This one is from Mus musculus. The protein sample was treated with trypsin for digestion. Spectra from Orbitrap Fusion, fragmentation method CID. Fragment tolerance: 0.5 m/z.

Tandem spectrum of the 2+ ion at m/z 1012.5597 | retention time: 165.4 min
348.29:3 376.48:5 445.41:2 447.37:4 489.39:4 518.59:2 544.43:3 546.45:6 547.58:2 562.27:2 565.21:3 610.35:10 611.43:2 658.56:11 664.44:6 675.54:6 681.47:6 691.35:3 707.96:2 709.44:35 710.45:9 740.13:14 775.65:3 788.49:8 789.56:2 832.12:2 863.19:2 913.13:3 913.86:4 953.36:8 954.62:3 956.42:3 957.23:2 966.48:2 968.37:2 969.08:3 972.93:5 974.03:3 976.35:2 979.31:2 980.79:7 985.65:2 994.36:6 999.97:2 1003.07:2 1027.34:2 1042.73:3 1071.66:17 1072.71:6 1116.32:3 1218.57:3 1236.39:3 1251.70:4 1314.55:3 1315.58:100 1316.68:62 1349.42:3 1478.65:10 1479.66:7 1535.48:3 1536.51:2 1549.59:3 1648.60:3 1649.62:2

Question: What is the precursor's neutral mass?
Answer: A neutral mass of 2023.105 Da follows from (m/z − 1.00728) × 2.

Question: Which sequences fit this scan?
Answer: VVFEAYPM[Oxidation]PSVLWLK[TMT6plex]
Posterior probability: 98%
Lower-ranked matches: none in contention

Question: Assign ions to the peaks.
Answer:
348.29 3 ?
376.48 5 y1
445.41 2 ?
447.37 4 a4
489.39 4 y2
518.59 2 ?
544.43 3 ?
546.45 6 b5
547.58 2 b5 isotope
562.27 2 ?
565.21 3 ?
610.35 10 y8^2+
611.43 2 ?
658.56 11 y9^2+ or y3-17
664.44 6 ?
675.54 6 y3
681.47 6 a6
691.35 3 b6-18
707.96 2 ?
709.44 35 b6
710.45 9 b6 isotope
740.13 14 y10^2+
775.65 3 y11^2+
788.49 8 ?
789.56 2 ?
832.12 2 ?
863.19 2 ?
913.13 3 ?
913.86 4 ?
953.36 8 b8
954.62 3 ?
956.42 3 ?
957.23 2 ?
966.48 2 ?
968.37 2 ?
969.08 3 ?
972.93 5 ?
974.03 3 ?
976.35 2 ?
979.31 2 ?
980.79 7 ?
985.65 2 ?
994.36 6 ?
999.97 2 ?
1003.07 2 ?
1027.34 2 ?
1042.73 3 ?
1071.66 17 y7
1072.71 6 y7 isotope
1116.32 3 ?
1218.57 3 ?
1236.39 3 ?
1251.70 4 ?
1314.55 3 ?
1315.58 100 y9
1316.68 62 y9 isotope
1349.42 3 ?
1478.65 10 y10
1479.66 7 y10 isotope
1535.48 3 ?
1536.51 2 ?
1549.59 3 ?
1648.60 3 ?
1649.62 2 ?

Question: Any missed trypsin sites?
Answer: It has none.

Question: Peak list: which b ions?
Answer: b5, b6 and b8.